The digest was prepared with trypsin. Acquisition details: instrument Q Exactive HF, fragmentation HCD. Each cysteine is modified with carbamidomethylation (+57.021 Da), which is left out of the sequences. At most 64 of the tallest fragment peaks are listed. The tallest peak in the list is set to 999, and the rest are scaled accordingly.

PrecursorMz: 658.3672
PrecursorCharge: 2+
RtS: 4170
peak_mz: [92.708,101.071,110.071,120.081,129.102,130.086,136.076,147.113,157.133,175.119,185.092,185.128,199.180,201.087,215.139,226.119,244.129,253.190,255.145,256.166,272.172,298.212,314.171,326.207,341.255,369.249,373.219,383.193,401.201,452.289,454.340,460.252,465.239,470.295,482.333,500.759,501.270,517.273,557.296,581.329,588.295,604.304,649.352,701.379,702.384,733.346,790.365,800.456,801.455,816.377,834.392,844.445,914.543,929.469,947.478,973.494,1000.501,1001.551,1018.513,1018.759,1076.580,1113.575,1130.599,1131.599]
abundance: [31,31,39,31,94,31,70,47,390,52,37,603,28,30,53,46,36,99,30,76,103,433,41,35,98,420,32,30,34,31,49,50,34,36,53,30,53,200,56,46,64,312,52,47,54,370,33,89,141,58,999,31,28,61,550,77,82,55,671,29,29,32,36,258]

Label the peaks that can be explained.
mz,ion
157.13,a2
175.12,y1
185.13,b2
215.14,internal-LT
255.15,y2-NH3
272.17,y2
298.21,b3
341.26,a4
369.25,b4
373.22,y3
454.34,a5
460.25,y4
465.24,y9-H2O^2+
482.33,b5
500.76,y10-H2O^2+
517.27,y5
557.30,y11-H2O^2+
604.30,y6
649.35,precursor-H2O^2+
733.35,y7
816.38,y8-H2O
834.39,y8
929.47,y9-H2O
947.48,y9
1000.50,y10-H2O
1018.51,y10
1131.60,y11

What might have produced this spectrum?
AIIALTESGSTPR
Reliability: 0.99

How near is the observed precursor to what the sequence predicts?
Expected m/z 658.3644; deviation +4.2 ppm.

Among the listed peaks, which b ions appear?
b2, b3, b4 and b5.